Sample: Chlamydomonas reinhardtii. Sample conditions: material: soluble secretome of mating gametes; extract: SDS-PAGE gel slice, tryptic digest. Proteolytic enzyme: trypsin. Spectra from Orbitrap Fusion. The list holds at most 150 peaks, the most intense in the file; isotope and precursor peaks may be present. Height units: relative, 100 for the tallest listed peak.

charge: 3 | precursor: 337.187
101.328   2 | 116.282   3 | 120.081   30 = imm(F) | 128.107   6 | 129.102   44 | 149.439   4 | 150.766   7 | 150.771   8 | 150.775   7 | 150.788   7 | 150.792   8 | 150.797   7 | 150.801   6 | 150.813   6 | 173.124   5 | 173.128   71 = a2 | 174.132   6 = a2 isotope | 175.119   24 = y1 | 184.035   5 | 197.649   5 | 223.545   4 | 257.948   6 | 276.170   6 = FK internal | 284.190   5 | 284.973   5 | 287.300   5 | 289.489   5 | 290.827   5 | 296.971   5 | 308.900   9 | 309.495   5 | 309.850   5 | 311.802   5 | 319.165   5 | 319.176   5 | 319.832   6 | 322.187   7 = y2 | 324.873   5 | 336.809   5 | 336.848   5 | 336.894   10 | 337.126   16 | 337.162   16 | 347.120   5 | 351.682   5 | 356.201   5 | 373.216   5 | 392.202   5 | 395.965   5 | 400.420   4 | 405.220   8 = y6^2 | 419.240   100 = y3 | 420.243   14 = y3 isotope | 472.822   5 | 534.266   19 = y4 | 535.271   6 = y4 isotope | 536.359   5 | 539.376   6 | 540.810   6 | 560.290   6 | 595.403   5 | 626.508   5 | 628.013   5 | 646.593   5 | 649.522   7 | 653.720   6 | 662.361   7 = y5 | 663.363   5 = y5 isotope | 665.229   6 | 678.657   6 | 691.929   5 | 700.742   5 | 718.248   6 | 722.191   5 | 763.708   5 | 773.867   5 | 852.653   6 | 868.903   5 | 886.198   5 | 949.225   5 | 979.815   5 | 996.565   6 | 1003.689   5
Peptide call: SIFKDPFR 99%
Modifications: none
Bond coverage: 6 of 7
Measured neutral mass: 1008.539 Da